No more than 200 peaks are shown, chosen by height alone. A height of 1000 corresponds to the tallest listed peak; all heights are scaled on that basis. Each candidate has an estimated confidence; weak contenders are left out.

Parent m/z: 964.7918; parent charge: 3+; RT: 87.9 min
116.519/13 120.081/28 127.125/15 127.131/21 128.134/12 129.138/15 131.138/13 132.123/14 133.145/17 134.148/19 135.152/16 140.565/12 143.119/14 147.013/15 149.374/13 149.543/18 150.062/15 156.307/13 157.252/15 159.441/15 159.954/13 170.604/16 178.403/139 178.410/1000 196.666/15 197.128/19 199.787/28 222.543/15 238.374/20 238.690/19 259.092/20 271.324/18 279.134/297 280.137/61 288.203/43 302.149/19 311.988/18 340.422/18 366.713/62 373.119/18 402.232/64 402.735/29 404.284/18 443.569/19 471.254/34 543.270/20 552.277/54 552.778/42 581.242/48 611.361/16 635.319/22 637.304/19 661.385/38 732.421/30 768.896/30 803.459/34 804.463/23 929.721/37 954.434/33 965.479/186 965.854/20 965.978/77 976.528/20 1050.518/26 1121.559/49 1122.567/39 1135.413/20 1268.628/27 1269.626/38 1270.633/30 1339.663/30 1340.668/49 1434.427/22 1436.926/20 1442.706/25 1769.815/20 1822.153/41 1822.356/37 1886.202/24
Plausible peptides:
  (+304.21)-VQEAAC(+57.02)SAFATLEEEAC(+57.02)TELVPY, 0.90
Mods: a TMTpro tag on the N-terminus, carbamidomethylation on C6 and carbamidomethylation on C17 | Monoisotopic mass: 2891.3530 Da | Intensity explained: 25% | Bonds covered: 9 of 22 | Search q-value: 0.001 | Peptide ends: one end was not made by the enzyme
Peaks accounted for: y2+ (279.134); y2+ isotope (280.137); b8+ (1121.559); b8+ isotope (1122.567); b9+ isotope (1269.626); b3+ (661.385); b5+ (803.459); b4+ (732.421); b9+ 2nd isotope (1270.633); b10+ (1339.663); F immonium (120.081); b9+ (1268.628); b7+ (1050.518); b5+ isotope (804.463); reporter ion (127.131); reporter ion (134.148); b1+ (404.284); reporter ion (133.145); reporter ion (135.152); reporter ion (127.125); reporter ion (129.138); reporter ion (131.138); reporter ion (128.134)

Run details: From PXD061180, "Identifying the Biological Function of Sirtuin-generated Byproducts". Material from Homo sapiens was analysed. The sample: strain: HCT116; material: cell lysate; extract: soluble fraction after 48-58 °C heat gradient; multiplexed treatments: water control, O-acetyl-ADP-ribose, ADP-ribose, nicotinamide, NAD, AMP (1 mM each). The proteins were cleaved with trypsin. MS instrument: Orbitrap Fusion Lumos | fragmentation: HCD.